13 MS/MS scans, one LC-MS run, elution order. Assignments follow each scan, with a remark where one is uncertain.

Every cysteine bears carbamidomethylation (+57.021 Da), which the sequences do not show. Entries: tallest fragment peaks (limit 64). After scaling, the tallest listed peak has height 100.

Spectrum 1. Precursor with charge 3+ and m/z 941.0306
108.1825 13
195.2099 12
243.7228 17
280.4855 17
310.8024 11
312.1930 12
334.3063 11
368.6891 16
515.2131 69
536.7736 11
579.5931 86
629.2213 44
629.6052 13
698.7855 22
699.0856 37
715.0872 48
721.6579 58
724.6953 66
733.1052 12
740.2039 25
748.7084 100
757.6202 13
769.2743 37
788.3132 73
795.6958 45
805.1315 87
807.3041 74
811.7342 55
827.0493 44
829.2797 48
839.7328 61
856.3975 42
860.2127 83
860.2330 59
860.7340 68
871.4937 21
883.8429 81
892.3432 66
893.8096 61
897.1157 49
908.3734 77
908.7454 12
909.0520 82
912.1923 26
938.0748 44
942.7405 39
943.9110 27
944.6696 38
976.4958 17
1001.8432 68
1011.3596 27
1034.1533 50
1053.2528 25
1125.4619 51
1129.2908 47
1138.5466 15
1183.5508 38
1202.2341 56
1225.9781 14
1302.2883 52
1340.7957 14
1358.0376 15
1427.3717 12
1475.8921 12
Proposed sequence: unidentified

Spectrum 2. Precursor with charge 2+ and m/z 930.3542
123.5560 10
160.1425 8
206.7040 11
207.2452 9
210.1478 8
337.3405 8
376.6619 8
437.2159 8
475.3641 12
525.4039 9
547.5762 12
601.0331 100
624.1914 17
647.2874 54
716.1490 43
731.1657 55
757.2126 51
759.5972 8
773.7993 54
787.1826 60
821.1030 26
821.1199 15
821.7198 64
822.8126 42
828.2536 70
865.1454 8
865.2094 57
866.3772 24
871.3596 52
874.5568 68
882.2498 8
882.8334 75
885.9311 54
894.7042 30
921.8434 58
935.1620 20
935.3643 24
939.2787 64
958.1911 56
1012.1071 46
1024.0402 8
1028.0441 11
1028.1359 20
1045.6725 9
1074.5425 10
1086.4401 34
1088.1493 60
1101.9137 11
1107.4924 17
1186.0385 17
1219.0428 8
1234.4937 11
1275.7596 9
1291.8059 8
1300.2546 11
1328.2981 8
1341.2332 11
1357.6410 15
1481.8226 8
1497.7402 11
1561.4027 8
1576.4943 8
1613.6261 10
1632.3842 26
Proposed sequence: unassigned

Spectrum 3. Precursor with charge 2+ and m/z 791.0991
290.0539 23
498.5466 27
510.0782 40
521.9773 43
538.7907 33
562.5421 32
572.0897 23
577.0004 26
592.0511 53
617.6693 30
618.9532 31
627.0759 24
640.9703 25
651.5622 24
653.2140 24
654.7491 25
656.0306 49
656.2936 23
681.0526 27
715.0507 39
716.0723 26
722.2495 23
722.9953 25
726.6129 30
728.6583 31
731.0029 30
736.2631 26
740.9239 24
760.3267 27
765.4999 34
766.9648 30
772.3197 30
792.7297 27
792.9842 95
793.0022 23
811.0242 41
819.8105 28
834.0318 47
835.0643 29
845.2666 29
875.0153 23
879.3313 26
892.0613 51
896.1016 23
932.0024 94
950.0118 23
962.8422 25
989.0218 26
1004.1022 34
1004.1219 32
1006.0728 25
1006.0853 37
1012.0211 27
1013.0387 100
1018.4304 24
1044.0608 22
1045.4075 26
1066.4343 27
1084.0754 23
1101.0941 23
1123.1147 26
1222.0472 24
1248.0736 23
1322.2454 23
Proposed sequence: no peptide assigned

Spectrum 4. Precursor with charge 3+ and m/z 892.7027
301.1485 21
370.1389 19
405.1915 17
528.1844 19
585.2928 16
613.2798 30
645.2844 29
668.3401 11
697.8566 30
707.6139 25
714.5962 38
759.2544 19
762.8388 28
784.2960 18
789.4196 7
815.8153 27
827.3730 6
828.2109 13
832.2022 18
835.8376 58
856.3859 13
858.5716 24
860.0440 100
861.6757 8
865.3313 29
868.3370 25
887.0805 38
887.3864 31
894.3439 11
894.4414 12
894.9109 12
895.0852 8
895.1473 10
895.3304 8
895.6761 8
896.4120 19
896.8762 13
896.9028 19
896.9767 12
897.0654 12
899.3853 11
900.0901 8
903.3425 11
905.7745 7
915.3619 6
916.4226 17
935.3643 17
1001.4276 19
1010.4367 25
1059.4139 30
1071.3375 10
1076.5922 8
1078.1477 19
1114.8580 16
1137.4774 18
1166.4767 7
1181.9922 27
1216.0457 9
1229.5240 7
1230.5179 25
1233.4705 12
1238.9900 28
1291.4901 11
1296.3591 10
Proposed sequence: no reliable match

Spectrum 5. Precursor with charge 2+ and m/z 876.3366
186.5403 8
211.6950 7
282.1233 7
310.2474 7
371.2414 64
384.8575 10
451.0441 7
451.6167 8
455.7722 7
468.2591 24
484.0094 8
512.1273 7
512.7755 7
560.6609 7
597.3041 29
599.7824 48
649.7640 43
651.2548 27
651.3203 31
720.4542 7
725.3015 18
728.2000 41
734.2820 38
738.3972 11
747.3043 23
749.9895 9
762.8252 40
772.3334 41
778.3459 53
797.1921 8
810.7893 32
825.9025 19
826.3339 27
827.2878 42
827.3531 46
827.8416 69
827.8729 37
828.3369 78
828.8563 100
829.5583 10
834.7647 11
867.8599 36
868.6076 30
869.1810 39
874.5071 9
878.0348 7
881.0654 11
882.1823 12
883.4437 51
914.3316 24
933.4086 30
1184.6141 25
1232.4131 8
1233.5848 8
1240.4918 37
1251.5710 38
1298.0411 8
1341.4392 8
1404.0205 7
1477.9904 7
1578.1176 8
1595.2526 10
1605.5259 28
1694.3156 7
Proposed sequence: no confident match

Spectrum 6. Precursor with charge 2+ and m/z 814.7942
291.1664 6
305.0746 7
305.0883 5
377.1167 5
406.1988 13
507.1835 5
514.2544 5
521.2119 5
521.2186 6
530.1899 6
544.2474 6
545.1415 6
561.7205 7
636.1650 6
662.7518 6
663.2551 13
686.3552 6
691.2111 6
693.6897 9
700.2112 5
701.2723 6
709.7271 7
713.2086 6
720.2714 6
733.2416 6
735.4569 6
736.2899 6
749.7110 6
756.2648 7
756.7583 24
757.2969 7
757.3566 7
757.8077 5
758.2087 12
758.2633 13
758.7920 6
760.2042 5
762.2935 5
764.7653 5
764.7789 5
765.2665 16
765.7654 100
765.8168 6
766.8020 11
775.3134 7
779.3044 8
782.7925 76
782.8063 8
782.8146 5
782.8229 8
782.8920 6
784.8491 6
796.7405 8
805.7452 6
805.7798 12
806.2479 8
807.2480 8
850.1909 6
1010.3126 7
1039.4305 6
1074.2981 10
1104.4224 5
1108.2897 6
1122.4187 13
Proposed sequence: MEDSSLS(ph)S(ph)GVDVDK (very low) / MEDSS(ph)LSS(ph)GVDVDK (very low) / MEDSS(ph)LS(ph)SGVDVDK (very low) / MEDS(ph)SLS(ph)SGVDVDK (very low)
These differ only in where the modification sits.
What each peak is (top candidate): [(663.26, "b6"), (765.82, "precursor-H3PO4^2"), (805.78, "precursor-H2O^2")]

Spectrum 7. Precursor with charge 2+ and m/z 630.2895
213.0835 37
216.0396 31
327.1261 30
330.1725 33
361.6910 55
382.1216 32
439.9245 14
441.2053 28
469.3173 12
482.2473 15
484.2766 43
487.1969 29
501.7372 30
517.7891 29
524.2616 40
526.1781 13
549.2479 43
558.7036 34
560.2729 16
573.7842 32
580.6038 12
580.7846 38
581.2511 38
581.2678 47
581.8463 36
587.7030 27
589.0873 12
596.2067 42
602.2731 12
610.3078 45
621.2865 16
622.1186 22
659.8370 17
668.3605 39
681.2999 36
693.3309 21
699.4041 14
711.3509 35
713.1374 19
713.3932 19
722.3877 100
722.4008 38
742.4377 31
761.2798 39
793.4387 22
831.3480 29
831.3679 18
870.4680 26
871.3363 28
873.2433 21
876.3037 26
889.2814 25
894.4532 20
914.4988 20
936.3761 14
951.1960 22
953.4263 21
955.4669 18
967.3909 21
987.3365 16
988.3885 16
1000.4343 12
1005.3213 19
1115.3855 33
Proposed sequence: no peptide assigned

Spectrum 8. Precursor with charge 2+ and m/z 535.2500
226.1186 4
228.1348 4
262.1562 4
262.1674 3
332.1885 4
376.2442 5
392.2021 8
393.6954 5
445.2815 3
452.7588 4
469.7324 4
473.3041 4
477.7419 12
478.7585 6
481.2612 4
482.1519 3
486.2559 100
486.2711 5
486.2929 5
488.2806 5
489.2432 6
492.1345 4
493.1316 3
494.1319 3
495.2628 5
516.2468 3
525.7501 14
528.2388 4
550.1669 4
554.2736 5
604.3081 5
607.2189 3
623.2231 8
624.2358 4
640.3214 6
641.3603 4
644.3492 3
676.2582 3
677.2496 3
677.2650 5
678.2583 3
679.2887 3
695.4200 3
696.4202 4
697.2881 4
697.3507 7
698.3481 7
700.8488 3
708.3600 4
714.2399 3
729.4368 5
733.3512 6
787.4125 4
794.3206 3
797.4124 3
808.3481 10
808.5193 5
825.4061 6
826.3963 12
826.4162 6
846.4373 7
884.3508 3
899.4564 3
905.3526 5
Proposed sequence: NEEAQVHDK (low)
What each peak is: [(697.35, "y6"), (808.35, "b7"), (826.40, "y7")]

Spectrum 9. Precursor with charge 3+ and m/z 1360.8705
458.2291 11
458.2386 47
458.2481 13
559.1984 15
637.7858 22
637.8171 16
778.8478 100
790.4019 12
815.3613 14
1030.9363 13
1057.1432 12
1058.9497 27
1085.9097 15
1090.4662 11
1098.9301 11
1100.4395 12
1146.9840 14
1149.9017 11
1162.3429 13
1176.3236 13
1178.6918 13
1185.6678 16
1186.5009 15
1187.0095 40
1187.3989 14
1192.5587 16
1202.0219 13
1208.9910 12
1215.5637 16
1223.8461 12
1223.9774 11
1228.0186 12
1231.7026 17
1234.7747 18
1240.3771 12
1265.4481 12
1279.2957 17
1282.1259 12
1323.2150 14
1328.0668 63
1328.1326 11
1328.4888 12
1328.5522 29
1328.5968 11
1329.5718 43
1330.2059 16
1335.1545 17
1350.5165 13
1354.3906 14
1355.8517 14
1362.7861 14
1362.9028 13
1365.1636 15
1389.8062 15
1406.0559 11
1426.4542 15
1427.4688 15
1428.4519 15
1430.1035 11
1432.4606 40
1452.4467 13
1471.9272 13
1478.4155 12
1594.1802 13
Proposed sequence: no reliable match

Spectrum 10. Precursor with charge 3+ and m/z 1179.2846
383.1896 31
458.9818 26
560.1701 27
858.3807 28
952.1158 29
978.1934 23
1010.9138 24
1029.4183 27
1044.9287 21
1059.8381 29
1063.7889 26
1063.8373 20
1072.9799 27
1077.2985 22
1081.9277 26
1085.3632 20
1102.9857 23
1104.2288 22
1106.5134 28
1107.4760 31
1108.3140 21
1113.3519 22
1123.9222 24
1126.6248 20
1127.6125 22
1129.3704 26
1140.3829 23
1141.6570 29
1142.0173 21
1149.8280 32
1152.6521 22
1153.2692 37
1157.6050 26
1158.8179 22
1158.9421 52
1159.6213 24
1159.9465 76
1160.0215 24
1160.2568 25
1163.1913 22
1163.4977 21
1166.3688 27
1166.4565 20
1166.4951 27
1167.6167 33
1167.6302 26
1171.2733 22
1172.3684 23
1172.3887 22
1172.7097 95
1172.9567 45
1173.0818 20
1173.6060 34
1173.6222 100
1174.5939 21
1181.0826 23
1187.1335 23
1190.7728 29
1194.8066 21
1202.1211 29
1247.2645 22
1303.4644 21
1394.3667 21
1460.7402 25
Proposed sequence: none found

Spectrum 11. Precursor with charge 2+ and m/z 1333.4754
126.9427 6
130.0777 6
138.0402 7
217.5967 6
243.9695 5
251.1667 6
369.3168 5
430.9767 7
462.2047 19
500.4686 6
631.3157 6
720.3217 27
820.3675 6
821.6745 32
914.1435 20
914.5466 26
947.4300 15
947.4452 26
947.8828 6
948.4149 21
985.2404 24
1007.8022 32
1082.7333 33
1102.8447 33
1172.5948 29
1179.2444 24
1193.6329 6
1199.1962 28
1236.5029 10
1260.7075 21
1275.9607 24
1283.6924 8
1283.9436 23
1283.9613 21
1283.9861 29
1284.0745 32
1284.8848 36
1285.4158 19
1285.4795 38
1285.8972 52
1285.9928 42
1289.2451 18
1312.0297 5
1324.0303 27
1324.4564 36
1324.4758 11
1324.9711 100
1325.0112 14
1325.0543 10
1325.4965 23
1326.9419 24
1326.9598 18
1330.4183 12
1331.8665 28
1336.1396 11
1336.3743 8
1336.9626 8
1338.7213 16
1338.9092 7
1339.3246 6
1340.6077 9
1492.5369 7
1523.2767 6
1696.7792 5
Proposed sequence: no confident match

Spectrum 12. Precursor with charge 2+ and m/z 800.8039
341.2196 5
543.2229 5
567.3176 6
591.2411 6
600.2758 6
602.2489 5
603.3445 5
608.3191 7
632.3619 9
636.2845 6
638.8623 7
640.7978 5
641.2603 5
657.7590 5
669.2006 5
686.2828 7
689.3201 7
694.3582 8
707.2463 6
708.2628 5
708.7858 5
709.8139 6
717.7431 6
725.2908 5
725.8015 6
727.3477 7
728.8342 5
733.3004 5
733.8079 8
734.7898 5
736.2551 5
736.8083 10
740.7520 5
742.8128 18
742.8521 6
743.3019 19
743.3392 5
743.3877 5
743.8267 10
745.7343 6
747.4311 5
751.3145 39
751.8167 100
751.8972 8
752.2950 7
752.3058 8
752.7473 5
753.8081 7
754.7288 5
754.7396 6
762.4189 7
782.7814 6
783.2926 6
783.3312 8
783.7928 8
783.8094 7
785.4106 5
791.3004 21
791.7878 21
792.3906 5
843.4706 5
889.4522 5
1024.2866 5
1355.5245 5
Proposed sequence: EGEEFDNTCCPDK (low)
What each peak is: [(707.25, "b6"), (791.79, "precursor-H2O^2")]

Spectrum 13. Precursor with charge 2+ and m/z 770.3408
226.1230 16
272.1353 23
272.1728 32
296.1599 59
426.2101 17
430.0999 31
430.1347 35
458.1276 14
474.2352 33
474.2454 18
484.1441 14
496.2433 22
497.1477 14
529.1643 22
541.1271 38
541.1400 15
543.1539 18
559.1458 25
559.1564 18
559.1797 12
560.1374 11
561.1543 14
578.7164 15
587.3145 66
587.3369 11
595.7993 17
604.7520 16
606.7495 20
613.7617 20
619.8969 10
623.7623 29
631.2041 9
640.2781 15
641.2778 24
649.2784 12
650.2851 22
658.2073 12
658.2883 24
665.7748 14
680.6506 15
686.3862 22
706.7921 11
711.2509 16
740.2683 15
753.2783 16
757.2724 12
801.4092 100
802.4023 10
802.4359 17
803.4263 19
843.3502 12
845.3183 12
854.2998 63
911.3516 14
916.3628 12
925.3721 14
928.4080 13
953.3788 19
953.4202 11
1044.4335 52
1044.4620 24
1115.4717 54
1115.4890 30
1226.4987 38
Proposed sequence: HVTSNASDSESSYR (low)
What each peak is: [(641.28, "y5"), (843.35, "y7"), (1115.47, "b11")]

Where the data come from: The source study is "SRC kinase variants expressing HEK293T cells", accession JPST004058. The sample was prepared from Homo sapiens. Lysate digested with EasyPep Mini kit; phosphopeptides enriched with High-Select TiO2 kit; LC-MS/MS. Recorded for this sample: strain: HEK293T; material: cell lysate; extract: TiO2 phosphopeptide enrichment. For digestion, trypsin was used.